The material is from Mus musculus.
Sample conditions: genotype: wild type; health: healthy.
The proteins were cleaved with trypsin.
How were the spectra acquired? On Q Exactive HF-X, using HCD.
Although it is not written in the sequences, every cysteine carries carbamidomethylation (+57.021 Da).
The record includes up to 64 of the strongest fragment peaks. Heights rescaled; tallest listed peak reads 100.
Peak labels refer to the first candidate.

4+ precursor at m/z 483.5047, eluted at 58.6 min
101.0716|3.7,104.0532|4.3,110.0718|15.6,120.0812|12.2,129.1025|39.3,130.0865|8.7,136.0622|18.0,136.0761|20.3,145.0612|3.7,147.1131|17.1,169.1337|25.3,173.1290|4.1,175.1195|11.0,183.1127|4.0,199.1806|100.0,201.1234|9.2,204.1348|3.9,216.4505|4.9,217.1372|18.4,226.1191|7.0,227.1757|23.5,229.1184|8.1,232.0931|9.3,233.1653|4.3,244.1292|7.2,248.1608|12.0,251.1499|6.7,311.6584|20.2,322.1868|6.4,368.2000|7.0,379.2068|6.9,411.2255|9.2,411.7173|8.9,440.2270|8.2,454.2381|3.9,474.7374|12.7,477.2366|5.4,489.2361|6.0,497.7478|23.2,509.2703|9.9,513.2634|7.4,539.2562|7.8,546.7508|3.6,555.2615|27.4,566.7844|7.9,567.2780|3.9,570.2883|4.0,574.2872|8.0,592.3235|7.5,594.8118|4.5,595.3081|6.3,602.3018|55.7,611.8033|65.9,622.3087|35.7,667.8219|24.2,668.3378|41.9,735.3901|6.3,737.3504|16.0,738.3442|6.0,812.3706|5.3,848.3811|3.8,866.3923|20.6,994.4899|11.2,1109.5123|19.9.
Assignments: y1 at 147.1131 | y2 at 204.1348 | y9++ at 513.2634 | y10++ at 570.2883 | b2 at 251.1499 | b3 at 379.2068 | b5 at 592.3235 | y1-H2O at 129.1025 | y1-NH3 at 130.0865 | y7-NH3 at 812.3706 | y11-H2O++ at 611.8033 | immonium Q at 101.0716 | immonium H at 110.0718
First choice: HLQVNVTNPVQCSLHGK
Probability: 90%
Modified residues: only the fixed ones; Error: +2.8 ppm; Cleavages seen: 7 of 16; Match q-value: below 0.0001; Taxon: Mus musculus; Neutral mass: 1929.990 Da; Residues whose order the peaks leave open: H1-L2, V4-N5, V6-T7, P9-H15
Probable co-eluting peptide: IIIDKEYYYTK (3+, m/z 483.59): b2 at 227.1757 | y2 at 248.1608 | y3 at 411.2255 | y4 at 574.2872 | y5 at 737.3504 | y6 at 866.3923 | y7 at 994.4899 | y8 at 1109.5123